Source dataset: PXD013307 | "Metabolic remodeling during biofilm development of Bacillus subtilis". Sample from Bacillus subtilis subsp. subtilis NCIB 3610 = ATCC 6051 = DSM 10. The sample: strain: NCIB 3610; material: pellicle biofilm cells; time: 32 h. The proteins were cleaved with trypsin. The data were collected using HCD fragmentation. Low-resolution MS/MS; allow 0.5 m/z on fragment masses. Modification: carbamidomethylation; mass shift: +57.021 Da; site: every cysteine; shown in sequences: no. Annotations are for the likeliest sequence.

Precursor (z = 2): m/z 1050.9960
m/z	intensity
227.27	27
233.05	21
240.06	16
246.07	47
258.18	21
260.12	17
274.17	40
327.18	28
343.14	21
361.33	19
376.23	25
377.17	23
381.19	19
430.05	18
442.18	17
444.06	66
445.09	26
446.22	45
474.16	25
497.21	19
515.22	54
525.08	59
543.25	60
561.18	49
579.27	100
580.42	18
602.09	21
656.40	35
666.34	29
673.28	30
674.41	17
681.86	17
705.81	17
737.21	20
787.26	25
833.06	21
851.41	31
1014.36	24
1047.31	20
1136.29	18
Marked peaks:
381.19 → y_3
579.27 → y_5
666.34 → y_6
737.21 → y_7
851.41 → y_8
1014.36 → y_9
474.16 → b_5
561.18 → b_6
787.26 → b_8
343.14 → b_4-H2O
543.25 → y_10++ or b_6-H2O
580.42 → y_5 M+1
Peptide: TDSGLSIINDAYNASPTSM(ox)K, very strong, 99%
Chemical formula: C87H141N23O35S
Theoretical neutral mass: 2099.9681 Da
Share of listed intensity explained: 35%
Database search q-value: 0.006
Protein match: UDP-N-acetylmuramoyl-tripeptide--D-alanyl-D-alanine ligase (murF, P96613)
Protein's organism: Bacillus subtilis
Observed mass: 2099.977 Da
Order not fixed by the main ion series: T1-L5, N9-A11, P16-T17, S18-K20